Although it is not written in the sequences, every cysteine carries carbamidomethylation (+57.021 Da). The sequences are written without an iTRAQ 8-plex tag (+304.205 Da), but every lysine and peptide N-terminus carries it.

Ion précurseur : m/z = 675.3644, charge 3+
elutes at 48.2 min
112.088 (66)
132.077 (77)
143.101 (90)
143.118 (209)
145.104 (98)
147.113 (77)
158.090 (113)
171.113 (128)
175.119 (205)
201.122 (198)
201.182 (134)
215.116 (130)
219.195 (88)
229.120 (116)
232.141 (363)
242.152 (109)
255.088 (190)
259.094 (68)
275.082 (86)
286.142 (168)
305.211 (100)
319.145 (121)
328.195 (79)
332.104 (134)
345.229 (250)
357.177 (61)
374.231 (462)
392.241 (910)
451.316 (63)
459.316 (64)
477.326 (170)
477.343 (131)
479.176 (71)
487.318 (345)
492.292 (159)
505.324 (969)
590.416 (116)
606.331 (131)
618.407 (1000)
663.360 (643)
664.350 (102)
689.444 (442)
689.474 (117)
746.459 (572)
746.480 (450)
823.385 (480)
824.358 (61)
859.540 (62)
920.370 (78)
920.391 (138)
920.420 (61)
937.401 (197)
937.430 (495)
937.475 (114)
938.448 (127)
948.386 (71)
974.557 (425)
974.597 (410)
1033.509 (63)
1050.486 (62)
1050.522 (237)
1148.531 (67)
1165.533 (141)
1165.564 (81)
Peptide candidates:
1. SILAGLDLNCGNFLGR (99%)
Mods: only the fixed ones; Calculated monoisotopic mass: 2023.0827 Da; Explained intensity: 71%; Cleavages seen: 15 of 15; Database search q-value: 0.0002; Observed mass: 2023.071 Da; Order not fixed by the main ion series: none
Ion assignments:
* 112.088 = immonium R-NH3
* 143.118 = internal GL-CO
* 158.090 = y1-NH3
* 171.113 = internal GL
* 175.119 = y1
* 201.122 = internal LD-CO
* 215.116 = y2-NH3
* 229.120 = internal LD
* 232.141 = y2
* 242.152 = internal LAG
* 275.082 = internal NC
* 305.211 = whole tag
* 328.195 = y3-NH3
* 332.104 = internal NCG
* 345.229 = y3
* 357.177 = internal AGLD
* 392.241 = b1
* 477.326 = a2
* 487.318 = b2-H2O
* 492.292 = y4
* 505.324 = b2
* 590.416 = a3
* 606.331 = y5
* 618.407 = b3
* 663.360 = y6
* 689.444 = b4
* 746.480 = b5
* 823.385 = y7
* 859.540 = b6
* 920.391 = y8-NH3
* 937.430 = y8
* 974.597 = b7
* 1033.509 = y9-NH3
* 1050.522 = y9
* 1148.531 = y10-NH3
* 1165.533 = y10

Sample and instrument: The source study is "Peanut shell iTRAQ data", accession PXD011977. In terms of species, the sample is from Arachis hypogaea. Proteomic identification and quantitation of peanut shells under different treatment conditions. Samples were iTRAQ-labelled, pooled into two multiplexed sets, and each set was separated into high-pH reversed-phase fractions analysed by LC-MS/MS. Recorded for this sample: run type: fraction series; material: shell; extract: high-pH reversed-phase peptide fraction; itraq channels: mixed treatment conditions. Protein cleavage by trypsin. Acquired on TripleTOF 5600.